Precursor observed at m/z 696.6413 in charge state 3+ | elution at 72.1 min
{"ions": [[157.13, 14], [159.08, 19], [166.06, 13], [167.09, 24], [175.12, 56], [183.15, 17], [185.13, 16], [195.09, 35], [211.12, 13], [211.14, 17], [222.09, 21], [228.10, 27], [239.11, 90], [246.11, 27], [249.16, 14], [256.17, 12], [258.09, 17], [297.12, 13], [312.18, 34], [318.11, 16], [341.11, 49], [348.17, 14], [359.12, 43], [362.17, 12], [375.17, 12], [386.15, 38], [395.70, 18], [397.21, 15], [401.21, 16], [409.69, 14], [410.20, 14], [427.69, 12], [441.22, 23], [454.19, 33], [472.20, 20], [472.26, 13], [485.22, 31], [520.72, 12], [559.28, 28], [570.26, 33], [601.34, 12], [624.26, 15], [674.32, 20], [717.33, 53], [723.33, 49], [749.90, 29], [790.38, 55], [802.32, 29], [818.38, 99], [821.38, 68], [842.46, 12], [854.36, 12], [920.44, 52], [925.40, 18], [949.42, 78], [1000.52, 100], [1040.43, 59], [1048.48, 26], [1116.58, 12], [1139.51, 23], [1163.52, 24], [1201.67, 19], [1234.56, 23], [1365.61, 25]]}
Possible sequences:
1. THPC[Carbamidomethyl]QVMADVMTFEEHR (99%)
Theoretical neutral mass: 2086.9023 Da; Cleavages seen: 13 of 16; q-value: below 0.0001; Taxon: Paracoccus denitrificans
Fragment ions:
y1 175.12
y2 312.18
y3 441.22
y4 570.26
y5 717.33
y6 818.38
y6^2 409.69
y7 949.42
y8 1048.48
y9 1163.52
y10 1234.56
y11 1365.61
b2 239.11
b5 624.26
b6 723.33
b6^2 362.17
b7 854.36
b7^2 427.69
b8 925.40
b9 1040.43
b9^2 520.72
b10 1139.51
a2 211.12
int PC[Carbamidomethyl] 258.09
int MAD 318.11
int PC[Carbamidomethyl]Q 386.15
int PC[Carbamidomethyl]QV 485.22

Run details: Taxon: Paracoccus denitrificans PD1222. Experimental condition: strain: PD1222; material: cells; time: mid-exponential phase; extract: SDS lysate, tryptic peptides (SP3). The proteins underwent trypsin digestion. Instrument of acquisition: Q Exactive.